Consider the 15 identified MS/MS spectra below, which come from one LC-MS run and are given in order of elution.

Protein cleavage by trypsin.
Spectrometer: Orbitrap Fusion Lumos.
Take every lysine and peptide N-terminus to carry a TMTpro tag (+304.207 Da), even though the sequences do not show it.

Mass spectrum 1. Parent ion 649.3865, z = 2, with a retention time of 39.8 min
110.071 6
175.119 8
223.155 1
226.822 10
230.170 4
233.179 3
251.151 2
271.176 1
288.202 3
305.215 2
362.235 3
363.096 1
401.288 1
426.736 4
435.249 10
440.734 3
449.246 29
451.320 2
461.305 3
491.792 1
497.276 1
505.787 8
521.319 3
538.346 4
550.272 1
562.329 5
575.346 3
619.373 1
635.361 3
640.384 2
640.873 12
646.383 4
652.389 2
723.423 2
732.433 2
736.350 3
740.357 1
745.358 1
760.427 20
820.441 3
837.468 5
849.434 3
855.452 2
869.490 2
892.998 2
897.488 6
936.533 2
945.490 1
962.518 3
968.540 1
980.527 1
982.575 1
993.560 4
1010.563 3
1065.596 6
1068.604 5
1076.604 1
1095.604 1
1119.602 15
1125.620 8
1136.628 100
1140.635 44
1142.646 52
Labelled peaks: 175.119 is y1; 288.202 is y2; 401.288 is y3; 538.346 is y4; 652.389 is y5; 723.423 is y6; 837.468 is y7; 936.533 is y8; 362.235 is b1; 461.305 is b2; 575.346 is b3; 646.383 is b4; 760.427 is b5; 897.488 is b6; 449.246 is b6 2+; 1010.563 is b7; 505.787 is b7 2+; 562.329 is b8 2+; 271.176 is y2-NH3; 521.319 is y4-NH3; 635.361 is y5-NH3; 820.441 is y7-NH3; 440.734 is b6-NH3 2+; 497.276 is b7-NH3 2+; 732.433 is a5; 869.490 is a6; 982.575 is a7; 640.384 is p-H2O 2+; 640.873 is p-NH3 2+; 110.071 is Imm-H; 305.215 is tag ion
Candidate: GVNANHIIR
Match confidence: near certain, 99%

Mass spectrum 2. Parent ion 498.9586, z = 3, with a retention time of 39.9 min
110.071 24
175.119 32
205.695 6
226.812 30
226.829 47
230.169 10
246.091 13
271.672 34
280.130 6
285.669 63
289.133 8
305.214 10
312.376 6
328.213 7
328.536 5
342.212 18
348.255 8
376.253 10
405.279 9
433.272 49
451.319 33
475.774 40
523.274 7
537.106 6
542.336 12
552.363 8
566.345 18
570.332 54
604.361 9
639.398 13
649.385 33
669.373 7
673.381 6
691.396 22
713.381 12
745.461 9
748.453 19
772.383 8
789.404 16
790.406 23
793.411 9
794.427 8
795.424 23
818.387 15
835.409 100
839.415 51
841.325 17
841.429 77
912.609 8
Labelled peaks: 451.319 is y1; 566.345 is y2; 713.381 is y3; 433.272 is b2; 570.332 is b3; 285.669 is b3 2+; 342.212 is b4 2+; 649.385 is y3-CH4SO; 748.453 is y4-CH4SO; 795.424 is y4-NH3; 405.279 is a2; 542.336 is a3; 110.071 is Imm-H; 305.214 is tag ion
Candidate: GAHIVM[Oxidation]DK
Match confidence: near certain, 98%

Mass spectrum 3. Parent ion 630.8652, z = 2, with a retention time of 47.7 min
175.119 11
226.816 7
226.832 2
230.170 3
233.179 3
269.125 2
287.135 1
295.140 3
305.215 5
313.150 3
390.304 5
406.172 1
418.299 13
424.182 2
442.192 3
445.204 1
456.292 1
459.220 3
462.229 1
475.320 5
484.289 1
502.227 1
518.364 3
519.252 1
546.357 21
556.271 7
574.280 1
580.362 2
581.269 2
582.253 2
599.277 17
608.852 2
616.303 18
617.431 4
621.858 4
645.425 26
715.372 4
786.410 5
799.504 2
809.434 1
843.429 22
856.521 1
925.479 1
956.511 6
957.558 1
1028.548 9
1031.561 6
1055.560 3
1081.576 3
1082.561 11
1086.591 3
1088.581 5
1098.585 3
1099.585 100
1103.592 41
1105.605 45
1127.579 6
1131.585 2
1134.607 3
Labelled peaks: 175.119 is y1; 462.229 is y4; 519.252 is y5; 616.303 is y6; 715.372 is y7; 786.410 is y8; 843.429 is y9; 418.299 is b1; 475.320 is b2; 546.357 is b3; 645.425 is b4; 799.504 is b6; 856.521 is b7; 287.135 is y2-NH3; 445.204 is y4-NH3; 502.227 is y5-NH3; 599.277 is y6-NH3; 390.304 is a1; 518.364 is a3; 617.431 is a4; 621.858 is p-H2O 2+; 313.150 is int(PGGT); 442.192 is int(PGGTE); 305.215 is tag ion
Candidate: LGAVPGGTER
Match confidence: near certain, 99%

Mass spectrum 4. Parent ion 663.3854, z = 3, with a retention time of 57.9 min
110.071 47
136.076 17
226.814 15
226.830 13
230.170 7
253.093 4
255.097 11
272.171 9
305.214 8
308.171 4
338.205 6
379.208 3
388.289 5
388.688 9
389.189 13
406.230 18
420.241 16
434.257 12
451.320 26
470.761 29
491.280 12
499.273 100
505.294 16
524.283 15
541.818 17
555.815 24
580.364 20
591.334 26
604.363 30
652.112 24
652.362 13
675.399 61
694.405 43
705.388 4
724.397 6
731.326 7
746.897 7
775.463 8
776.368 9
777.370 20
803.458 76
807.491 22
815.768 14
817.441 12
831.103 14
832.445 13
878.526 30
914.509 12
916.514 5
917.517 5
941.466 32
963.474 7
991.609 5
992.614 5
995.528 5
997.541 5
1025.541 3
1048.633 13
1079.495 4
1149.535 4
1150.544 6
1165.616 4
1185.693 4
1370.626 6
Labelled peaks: 451.320 is y1; 580.364 is y2; 694.405 is y3; 807.491 is y4; 878.526 is y5; 991.609 is y6; 1048.633 is y7; 1185.693 is y8; 420.241 is b1; 491.280 is b2; 604.363 is b3; 675.399 is b4; 803.458 is b5; 470.761 is b6 2+; 997.541 is b7; 499.273 is b7 2+; 555.815 is b8 2+; 591.334 is b9 2+; 775.463 is a5; 308.171 is int(HGI); 379.208 is int(HGIA); 110.071 is Imm-H; 305.214 is tag ion; 992.614 is y6 isotope
Candidate: DALAQHGIALNEK
Match confidence: near certain, 99%

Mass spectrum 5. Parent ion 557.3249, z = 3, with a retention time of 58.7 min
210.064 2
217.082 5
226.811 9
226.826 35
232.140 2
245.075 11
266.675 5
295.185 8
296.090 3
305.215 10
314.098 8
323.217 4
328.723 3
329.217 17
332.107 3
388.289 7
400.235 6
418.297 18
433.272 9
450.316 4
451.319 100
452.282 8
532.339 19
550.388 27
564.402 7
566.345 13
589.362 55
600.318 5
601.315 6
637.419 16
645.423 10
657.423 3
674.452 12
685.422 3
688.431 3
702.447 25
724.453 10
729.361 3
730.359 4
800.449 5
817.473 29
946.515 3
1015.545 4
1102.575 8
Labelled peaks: 451.319 is y1; 550.388 is y2; 637.419 is y3; 724.453 is y4; 418.297 is b1; 532.339 is b2; 589.362 is b3; 702.447 is b4; 817.473 is b5; 946.515 is b6; 685.422 is b4-NH3; 800.449 is b5-NH3; 1015.545 is b7-H2O; 1102.575 is b8-H2O; 674.452 is a4; 217.082 is int(ES); 245.075 is int(DE); 314.098 is int(DES-H2O); 332.107 is int(DES); 305.215 is tag ion
Candidate: LNGIDESSVK
Match confidence: near certain, 99%

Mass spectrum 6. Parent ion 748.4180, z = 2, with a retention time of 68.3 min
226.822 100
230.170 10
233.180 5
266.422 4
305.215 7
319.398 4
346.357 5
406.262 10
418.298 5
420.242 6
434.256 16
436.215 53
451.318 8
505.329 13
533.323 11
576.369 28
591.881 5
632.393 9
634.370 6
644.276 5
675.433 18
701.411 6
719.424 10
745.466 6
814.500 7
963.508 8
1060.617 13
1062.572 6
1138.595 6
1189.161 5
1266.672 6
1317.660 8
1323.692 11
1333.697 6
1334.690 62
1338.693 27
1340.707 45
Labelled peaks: 436.215 is y4; 963.508 is y9; 1062.572 is y10; 434.256 is b1; 533.323 is b2; 632.393 is b3; 719.424 is b4; 1060.617 is b7; 701.411 is b4-H2O; 814.500 is b5-H2O; 406.262 is a1; 505.329 is a2; 305.215 is tag ion
Candidate: EVVSILDSSSR
Match confidence: near certain, 99%

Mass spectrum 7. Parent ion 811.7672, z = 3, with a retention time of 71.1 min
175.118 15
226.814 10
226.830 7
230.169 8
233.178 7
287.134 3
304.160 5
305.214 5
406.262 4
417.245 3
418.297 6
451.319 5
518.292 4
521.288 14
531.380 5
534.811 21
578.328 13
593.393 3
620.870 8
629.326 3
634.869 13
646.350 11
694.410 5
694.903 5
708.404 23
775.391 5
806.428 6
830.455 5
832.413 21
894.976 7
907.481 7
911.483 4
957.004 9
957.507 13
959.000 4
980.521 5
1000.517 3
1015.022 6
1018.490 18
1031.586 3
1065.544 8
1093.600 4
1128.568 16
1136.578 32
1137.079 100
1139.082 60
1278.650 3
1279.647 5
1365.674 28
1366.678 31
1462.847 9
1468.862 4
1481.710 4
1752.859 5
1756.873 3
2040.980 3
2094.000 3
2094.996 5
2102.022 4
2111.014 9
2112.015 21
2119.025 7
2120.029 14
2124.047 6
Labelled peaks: 175.118 is y1; 304.160 is y2; 417.245 is y3; 518.292 is y4; 646.350 is y5; 775.391 is y6; 832.413 is y7; 1018.490 is y8; 1278.650 is y10; 1365.674 is y11; 957.004 is y13 2+; 406.262 is b1; 521.288 is b2; 534.811 is b4 2+; 578.328 is b5 2+; 634.869 is b6 2+; 708.404 is b7 2+; 287.134 is y2-NH3; 629.326 is y5-NH3; 1000.517 is b12-NH3 2+; 305.214 is tag ion; 957.507 is y13 2+ isotope; 1366.678 is y11 isotope
Candidate: TDKDSLFWGEQTIER
Match confidence: near certain, 99%
Likely co-fragmented peptide: LLIEEEAAK, charge 2, m/z 812.49; its peaks: 451.319 is y1; 531.380 is b2; 593.393 is y3; 980.521 is y6; 1031.586 is b6; 1093.600 is y7

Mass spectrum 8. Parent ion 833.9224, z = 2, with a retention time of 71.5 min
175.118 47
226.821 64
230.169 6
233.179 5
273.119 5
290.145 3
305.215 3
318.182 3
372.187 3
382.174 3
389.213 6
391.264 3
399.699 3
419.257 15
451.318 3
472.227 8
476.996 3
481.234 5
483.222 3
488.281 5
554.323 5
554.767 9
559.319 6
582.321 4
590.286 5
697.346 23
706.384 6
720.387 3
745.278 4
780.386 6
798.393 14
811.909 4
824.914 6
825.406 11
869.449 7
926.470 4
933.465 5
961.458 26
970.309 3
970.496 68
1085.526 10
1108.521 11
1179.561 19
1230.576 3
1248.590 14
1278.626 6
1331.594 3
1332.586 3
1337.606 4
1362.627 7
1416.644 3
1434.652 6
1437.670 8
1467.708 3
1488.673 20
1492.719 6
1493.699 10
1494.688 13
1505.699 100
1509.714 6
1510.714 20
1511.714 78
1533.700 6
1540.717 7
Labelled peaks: 175.118 is y1; 290.145 is y2; 389.213 is y3; 488.281 is y4; 559.319 is y5; 706.384 is y6; 869.449 is y7; 970.496 is y8; 1085.526 is y9; 1248.590 is y10; 419.257 is b1; 582.321 is b2; 697.346 is b3; 798.393 is b4; 961.458 is b5; 1108.521 is b6; 1179.561 is b7; 1278.626 is b8; 1492.719 is b10; 273.119 is y2-NH3; 372.187 is y3-NH3; 1230.576 is y10-H2O; 780.386 is b4-H2O; 391.264 is a1; 554.323 is a2; 933.465 is a5; 824.914 is p-H2O 2+; 825.406 is p-NH3 2+; 318.182 is int(FAV); 382.174 is int(YFA); 483.222 is int(TYFA); 305.215 is tag ion
Candidate: NYDTYFAVVDR
Match confidence: near certain, 99%

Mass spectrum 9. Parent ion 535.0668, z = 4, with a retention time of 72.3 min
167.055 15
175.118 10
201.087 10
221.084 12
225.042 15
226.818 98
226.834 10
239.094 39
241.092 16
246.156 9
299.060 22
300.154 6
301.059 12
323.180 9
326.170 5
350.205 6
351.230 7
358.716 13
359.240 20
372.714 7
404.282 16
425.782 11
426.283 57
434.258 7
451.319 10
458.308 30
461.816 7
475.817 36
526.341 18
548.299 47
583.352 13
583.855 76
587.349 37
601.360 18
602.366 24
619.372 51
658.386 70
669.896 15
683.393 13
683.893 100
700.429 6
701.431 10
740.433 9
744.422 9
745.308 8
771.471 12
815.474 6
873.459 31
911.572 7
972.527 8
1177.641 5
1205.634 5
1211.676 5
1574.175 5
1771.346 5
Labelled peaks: 175.118 is y1; 246.156 is y2; 359.240 is y3; 458.308 is y4; 587.349 is y5; 658.386 is y6; 771.471 is y7; 426.283 is b2 2+; 475.817 is b3 2+; 526.341 is b4 2+; 583.855 is b5 2+; 619.372 is b6 2+; 683.893 is b7 2+; 740.433 is b8 2+; 201.087 is int(AE); 300.154 is int(AEV)
Candidate: NKVTDAEIAEVLAR
Match confidence: near certain, 99%

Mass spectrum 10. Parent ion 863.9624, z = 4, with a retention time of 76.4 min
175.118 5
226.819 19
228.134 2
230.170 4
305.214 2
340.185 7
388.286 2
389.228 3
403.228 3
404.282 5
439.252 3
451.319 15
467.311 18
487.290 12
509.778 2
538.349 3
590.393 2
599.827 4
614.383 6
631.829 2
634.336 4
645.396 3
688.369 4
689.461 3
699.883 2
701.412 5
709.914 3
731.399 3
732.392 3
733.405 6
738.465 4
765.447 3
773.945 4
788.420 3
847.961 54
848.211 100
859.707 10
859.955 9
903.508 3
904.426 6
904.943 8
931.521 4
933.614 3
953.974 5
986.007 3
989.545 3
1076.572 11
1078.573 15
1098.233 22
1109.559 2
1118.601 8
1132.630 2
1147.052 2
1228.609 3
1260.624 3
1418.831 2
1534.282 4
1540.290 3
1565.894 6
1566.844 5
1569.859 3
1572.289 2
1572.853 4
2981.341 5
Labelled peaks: 175.118 is y1; 933.614 is y5; 467.311 is y5 2+; 645.396 is y8 2+; 1418.831 is y9; 709.914 is y9 2+; 773.945 is y10 2+; 931.521 is y13 2+; 403.228 is b4 2+; 631.829 is b8 2+; 688.369 is b9 2+; 953.974 is b14 2+; 1260.624 is b19 2+; 590.393 is y2-NH3; 689.461 is y3-NH3; 701.412 is y9-NH3 2+; 788.420 is b4-NH3; 847.961 is p-CH4SO 4+; 859.707 is p-NH3 4+; 305.214 is tag ion; 848.211 is p-CH4SO 4+ isotope; 859.955 is p-NH3 4+ isotope
Candidate: TNREPVM[Oxidation]NLSESEVQEQLDNLVKR
Match confidence: very likely, 90%
Likely co-fragmented peptide: VDDIELSLSK, charge 2, m/z 864.01; its peaks: 451.319 is y1; 538.349 is y2; 634.336 is b3; 738.465 is y4; 989.545 is b6; 1076.572 is b7

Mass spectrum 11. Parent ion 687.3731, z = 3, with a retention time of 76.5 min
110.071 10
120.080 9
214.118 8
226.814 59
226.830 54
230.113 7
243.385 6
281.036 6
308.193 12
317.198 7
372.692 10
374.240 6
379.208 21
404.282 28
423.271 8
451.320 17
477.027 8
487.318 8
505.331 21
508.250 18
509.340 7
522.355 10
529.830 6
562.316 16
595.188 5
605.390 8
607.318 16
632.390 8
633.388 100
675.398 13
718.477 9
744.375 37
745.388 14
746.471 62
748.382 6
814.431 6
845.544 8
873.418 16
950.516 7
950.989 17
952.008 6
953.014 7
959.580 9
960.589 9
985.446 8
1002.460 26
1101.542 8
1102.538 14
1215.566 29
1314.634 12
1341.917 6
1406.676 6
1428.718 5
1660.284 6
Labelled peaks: 379.208 is y3; 508.250 is y4; 607.318 is y5; 744.375 is y6; 372.692 is y6 2+; 873.418 is y7; 1002.460 is y8; 1215.566 is y10; 1314.634 is y11; 404.282 is b1; 505.331 is b2; 633.388 is b3; 746.471 is b4; 845.544 is b5; 959.580 is b6; 487.318 is b2-H2O; 605.390 is a3; 718.477 is a4; 214.118 is int(VN); 230.113 is int(TQ); 110.071 is Imm-H; 120.080 is Imm-F; 960.589 is b6 isotope
Candidate: VTQLVNVEEHVEGFR
Match confidence: near certain, 99%

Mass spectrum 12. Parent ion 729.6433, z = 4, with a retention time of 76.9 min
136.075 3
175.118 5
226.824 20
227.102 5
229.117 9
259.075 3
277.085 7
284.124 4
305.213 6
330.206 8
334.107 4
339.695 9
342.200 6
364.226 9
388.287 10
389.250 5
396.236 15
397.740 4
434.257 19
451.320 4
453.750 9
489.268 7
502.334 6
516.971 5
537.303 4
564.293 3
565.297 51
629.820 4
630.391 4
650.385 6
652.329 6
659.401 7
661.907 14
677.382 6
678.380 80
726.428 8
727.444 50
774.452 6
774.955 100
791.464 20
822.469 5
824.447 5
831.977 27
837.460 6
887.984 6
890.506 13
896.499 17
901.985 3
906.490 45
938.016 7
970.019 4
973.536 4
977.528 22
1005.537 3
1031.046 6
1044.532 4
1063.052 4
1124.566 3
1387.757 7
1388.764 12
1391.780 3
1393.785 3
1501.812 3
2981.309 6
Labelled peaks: 175.118 is y1; 389.250 is y3; 502.334 is y4; 630.391 is y5; 727.444 is y6; 364.226 is y6 2+; 890.506 is y7; 661.907 is y8 2+; 726.428 is y9 2+; 774.955 is y10 2+; 516.971 is y10 3+; 831.977 is y11 2+; 896.499 is y12 2+; 970.019 is y13 2+; 1005.537 is y14 2+; 1063.052 is y15 2+; 434.257 is b1; 565.297 is b2; 678.380 is b3; 791.464 is b4; 906.490 is b5; 977.528 is b6; 1124.566 is b7; 887.984 is y12-NH3 2+; 938.016 is y13-CH4SO 2+; 973.536 is y14-CH4SO 2+; 1031.046 is y15-CH4SO 2+; 537.303 is a2; 650.385 is a3; 227.102 is int(PE); 229.117 is int(LD); 259.075 is int(M[Oxidation]E-H2O); 277.085 is int(M[Oxidation]E); 334.107 is int(DAM[Oxidation]); 342.200 is int(LLD); 659.401 is int(PEK); 822.469 is int(PEKY); 136.075 is Imm-Y; 305.213 is tag ion
Candidate: EMLLDAM[Oxidation]ENPEKYPQLTIR
Match confidence: near certain, 99%

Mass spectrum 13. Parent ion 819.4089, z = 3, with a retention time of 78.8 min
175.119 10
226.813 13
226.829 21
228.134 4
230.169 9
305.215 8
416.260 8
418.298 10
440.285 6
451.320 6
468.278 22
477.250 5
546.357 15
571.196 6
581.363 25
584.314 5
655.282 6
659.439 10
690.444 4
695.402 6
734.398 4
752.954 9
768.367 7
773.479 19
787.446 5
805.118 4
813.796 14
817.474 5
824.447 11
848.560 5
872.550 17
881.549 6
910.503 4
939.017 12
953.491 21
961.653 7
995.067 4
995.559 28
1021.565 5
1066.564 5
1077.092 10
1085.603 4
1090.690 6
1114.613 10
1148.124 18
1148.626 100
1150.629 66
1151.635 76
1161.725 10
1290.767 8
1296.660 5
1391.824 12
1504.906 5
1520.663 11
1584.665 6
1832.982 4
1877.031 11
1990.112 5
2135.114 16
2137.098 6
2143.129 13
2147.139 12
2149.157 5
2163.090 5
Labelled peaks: 175.119 is y1; 655.282 is y5; 768.367 is y6; 1584.665 is y13; 418.298 is b1; 546.357 is b2; 659.439 is b3; 773.479 is b4; 872.550 is b5; 1520.663 is y13-CH4SO; 305.215 is tag ion
Candidate: IQINVPEDNDM[Oxidation]VLGMYER
Match confidence: very likely, 90%
Likely co-fragmented peptide: YLGGEELTEAEIKGALR, charge 3, m/z 819.80; its peaks: 416.260 is y4; 581.363 is b2; 695.402 is b4; 824.447 is b5; 848.560 is y5; 953.491 is b6; 1066.564 is b7; 1090.690 is y7; 1161.725 is y8; 1290.767 is y9; 1296.660 is b9; 1504.906 is y11; 1877.031 is y15; 1990.112 is y16

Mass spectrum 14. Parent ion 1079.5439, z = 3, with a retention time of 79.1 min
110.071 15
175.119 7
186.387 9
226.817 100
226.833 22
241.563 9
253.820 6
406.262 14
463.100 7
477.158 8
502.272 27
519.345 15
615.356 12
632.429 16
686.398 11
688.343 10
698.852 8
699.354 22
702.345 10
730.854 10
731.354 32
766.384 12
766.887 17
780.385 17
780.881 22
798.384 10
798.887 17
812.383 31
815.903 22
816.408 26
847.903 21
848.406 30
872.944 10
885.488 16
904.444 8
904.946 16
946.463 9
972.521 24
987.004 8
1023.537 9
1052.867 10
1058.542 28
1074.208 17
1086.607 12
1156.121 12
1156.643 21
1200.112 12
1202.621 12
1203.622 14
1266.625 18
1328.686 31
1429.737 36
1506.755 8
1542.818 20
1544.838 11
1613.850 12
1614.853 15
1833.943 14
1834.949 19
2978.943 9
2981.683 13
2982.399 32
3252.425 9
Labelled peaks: 175.119 is y1; 502.272 is y5; 615.356 is y6; 686.398 is y7; 885.488 is y9; 972.521 is y10; 1156.643 is y12; 1328.686 is y14; 1429.737 is y15; 1542.818 is y16; 1613.850 is y17; 1833.943 is y19; 406.262 is b1; 519.345 is b2; 632.429 is b3; 1023.537 is b6; 1266.625 is b8; 702.345 is b9 2+; 730.854 is b10 2+; 812.383 is b11 2+; 847.903 is b12 2+; 904.444 is b13 2+; 1202.621 is b8-CH4SO; 946.463 is b14-NH3 2+; 110.071 is Imm-H; 848.406 is b12 2+ isotope; 904.946 is b13 2+ isotope; 1203.622 is b8-CH4SO isotope; 1614.853 is y17 isotope; 1834.949 is y19 isotope
Candidate: TLLM[Oxidation]DEQDHGYALTGDALSQAAIAAANR
Match confidence: near certain, 99%

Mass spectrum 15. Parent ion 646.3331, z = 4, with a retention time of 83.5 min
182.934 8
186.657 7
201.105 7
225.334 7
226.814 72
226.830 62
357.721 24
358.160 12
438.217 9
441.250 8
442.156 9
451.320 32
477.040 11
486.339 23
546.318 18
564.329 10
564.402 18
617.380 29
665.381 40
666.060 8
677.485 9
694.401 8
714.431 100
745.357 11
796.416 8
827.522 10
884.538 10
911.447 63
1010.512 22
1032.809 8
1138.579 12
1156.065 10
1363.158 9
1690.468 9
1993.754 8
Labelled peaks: 486.339 is y4; 617.380 is y5; 714.431 is y6; 357.721 is y6 2+; 827.522 is y7; 884.538 is y8; 564.329 is b3; 665.381 is b4; 796.416 is b5; 911.447 is b6; 1010.512 is b7; 1138.579 is b8; 546.318 is b3-H2O; 441.250 is int(PMLV)
Candidate: ASTTMDVQSAADDTGLPMLVVR
Match confidence: near certain, 99%